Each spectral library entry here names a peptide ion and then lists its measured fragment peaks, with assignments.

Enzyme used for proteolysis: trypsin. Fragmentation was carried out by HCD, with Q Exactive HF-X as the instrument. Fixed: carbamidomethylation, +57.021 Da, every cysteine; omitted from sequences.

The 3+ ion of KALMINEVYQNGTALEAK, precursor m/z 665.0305
101.0729,6.7 Q immonium
102.0569,11.1 E immonium
129.1044,12.0 y1-H2O
136.0778,66.3 Y immonium
147.1150,7.5 y1
175.1218,8.7
181.0997,6.6
201.1263,81.6 y2-NH3
204.1373,7.3
215.1424,34.1
218.1532,12.9 y2
229.1217,97.3
243.1373,60.4
244.0971,8.0
245.0797,10.2
292.1333,11.3
314.1757,37.9 internal ALE
342.2072,37.7
347.1969,6.7 y3
358.1653,11.9
386.2196,87.5
400.7255,6.7 b7 2+
413.2454,6.3
429.2038,10.9
444.2679,11.1 b4
460.2835,5.9 y4
471.2521,22.6
501.2485,19.0
504.2630,6.1
514.2968,7.4 y5-NH3
528.2731,6.3
530.2658,8.9
531.3289,7.6
542.2895,30.1
557.3580,10.3 b5
630.2941,11.8
633.2986,6.7
658.3254,10.7
671.4053,6.8 b6
687.3154,95.4
688.3182,100.0
689.4047,8.0
704.3458,12.9
709.8354,8.4
773.3489,13.0
786.3865,45.6
787.3879,56.2
800.4455,29.6 b7
803.4377,28.1 y8
857.4232,40.3
858.4255,69.8
899.5154,27.5 b8
914.4708,13.3 y9-NH3
931.4986,10.0 y9
932.4730,9.7
969.4622,6.0
986.4671,21.8
987.4710,52.1
1061.5127,8.4
1062.5463,7.6
1077.5424,6.0 y10-NH3
1094.5624,12.0 y10
1100.5558,22.8
1111.5221,8.3
Confidence: 0.99